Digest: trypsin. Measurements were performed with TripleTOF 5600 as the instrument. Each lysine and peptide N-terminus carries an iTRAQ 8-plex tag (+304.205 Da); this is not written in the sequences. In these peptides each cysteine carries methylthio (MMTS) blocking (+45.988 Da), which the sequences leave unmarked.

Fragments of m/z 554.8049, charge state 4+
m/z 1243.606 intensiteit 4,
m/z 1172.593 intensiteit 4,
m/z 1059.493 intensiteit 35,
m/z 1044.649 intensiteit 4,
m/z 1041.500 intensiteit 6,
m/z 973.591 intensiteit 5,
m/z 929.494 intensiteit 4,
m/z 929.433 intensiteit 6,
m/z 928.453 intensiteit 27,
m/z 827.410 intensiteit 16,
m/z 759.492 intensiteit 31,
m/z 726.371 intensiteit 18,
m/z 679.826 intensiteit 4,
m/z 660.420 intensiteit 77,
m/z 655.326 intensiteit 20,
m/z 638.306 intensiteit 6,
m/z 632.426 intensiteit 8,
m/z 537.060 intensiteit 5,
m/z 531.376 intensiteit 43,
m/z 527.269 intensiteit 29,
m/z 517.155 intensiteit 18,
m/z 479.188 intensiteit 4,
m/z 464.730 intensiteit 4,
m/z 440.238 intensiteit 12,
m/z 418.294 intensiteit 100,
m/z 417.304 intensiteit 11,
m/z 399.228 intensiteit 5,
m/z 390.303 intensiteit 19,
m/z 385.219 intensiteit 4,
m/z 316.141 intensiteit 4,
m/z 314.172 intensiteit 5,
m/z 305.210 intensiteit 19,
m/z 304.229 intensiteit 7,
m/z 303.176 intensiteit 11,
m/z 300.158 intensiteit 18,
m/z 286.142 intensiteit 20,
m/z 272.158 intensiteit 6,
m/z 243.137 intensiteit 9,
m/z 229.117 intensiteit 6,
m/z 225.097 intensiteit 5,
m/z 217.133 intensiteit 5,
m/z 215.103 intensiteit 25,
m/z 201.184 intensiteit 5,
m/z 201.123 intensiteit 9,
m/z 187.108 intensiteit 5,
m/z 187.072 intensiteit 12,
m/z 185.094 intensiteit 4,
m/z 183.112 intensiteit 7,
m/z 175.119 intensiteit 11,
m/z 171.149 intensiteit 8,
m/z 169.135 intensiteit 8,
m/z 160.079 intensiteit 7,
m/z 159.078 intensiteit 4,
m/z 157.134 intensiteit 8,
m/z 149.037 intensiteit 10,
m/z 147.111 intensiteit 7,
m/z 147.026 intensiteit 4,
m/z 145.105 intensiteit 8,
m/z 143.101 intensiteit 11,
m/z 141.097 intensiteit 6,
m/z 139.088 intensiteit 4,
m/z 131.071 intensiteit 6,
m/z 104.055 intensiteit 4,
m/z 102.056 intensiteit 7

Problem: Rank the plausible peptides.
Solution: IIEVVDAIMTTAQSHQR
Reliability: almost certain, 99%

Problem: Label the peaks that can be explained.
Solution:
ion	m/z
immonium M	104.055
y1+	175.119
internal DA	187.072
internal VD-CO	187.108
internal EV-CO	201.123
internal VD	215.103
internal SH	225.097
internal EV	229.117
y2+	303.176
tag ion	305.210
internal VVD	314.172
a1+	390.303
b1+	418.294
y3+	440.238
y8++	464.730
y4+	527.269
b2+	531.376
a3+	632.426
y5-NH3+	638.306
y5+	655.326
b3+	660.420
y12++	679.826
y6+	726.371
b4+	759.492
y7+	827.410
y8+	928.453
b6+	973.591
y9-H2O+	1041.500
y9+	1059.493
y10+	1172.593
y11+	1243.606

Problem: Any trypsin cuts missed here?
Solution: There are none.